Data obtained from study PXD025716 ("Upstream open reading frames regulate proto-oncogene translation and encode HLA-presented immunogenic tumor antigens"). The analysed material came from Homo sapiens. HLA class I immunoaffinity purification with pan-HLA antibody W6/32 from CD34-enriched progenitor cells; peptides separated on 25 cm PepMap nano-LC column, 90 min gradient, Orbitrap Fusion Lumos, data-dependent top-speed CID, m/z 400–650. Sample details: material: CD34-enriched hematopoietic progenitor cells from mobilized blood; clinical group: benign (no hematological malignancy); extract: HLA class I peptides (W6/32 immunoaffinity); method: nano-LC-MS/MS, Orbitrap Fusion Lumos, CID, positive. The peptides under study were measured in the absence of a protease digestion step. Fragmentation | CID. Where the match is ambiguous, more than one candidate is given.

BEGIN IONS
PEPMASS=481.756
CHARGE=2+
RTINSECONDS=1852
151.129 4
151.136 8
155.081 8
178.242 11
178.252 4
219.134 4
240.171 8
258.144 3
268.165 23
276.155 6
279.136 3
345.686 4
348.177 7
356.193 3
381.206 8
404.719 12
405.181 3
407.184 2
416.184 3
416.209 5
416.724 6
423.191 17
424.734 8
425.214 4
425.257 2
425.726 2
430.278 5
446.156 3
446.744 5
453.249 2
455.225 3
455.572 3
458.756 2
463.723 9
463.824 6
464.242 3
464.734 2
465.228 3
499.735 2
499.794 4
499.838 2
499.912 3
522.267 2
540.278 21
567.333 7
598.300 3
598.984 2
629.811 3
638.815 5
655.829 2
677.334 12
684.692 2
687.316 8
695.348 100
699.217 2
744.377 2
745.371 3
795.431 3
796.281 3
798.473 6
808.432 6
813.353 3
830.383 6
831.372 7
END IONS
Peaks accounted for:
219.134,y2 +SL
356.193,y3 +H
598.300,y5 +NQ
695.348,y6 +P
348.177,y6++
808.432,y7 +L
404.719,y7++
453.249,y8++ +P
155.081,b2 +GP
268.165,b3 +L
744.377,b7
416.209,b8++ +S
677.334,y6-H2O
240.171,a3
Best match: GPLPNQHSL - confident, 99%
Elemental formula: C42H67N13O13
Theoretical neutral mass: 961.4981 Da
Cleavages seen: 7 of 8
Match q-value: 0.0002
Protein: Angiomotin (AMOT, Q4VCS5)
Location: 222-230
Organism: Homo sapiens
Order not fixed by the main ion series: N5-Q6